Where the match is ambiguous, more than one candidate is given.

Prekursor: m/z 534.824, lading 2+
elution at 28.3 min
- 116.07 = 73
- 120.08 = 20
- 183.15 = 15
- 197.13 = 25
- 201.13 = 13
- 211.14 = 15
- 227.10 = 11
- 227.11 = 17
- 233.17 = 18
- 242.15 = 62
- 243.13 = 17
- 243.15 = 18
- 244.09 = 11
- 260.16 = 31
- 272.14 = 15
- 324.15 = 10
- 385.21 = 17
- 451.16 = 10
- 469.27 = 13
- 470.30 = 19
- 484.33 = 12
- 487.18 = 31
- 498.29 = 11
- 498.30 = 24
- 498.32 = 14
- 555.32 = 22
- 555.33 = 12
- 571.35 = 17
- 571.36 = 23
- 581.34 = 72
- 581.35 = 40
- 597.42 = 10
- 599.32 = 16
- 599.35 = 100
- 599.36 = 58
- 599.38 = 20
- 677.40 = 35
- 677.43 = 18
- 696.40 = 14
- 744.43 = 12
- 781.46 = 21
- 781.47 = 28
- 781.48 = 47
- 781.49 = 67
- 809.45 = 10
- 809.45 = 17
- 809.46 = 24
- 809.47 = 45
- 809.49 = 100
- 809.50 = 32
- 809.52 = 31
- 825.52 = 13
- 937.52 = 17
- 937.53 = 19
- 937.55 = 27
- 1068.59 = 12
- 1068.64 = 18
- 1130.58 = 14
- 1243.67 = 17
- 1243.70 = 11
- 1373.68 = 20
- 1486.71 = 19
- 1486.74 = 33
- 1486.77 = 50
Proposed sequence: RDILTPIQI [0.98]
Modifications: none
Chemical formula: C48H85N13O14
Backbone bonds with an ion: 7 of 8
Protein: Integrin alpha-4 (ITGA4, P13612)
Residues: 569-577
Taxon: Homo sapiens
Measured neutral mass: 1067.633 Da
Stretches of unproven order: R1-D2
Peak assignments: y2 +QI 260.16, y4 +PI 470.30, y5 +T 571.35, b2 +RD 272.14, b3 +I 385.21, b4 +L 498.30, b5 +T 599.35, b6 +P 696.40, b7 +I 809.49, b8 +Q 937.55, b8 2+ 469.27, y2-H2O 242.15, y2-NH3 243.13, b5-H2O 581.34, a7 781.49, p 1068.64

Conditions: The sample was sourced from Homo sapiens. Sample conditions: run type: fraction series; strain: IHW09084; material: HLA-homozygous B lymphoblastoid cells; medium: RPMI with 15% fetal bovine serum and sodium pyruvate; extract: HLA-DQ-bound peptides (SPVL3 antibody affinity eluate); fraction: RP-HPLC fraction 23. The peptides under study were measured in the absence of a protease digestion step. Measured on TripleTOF 5600.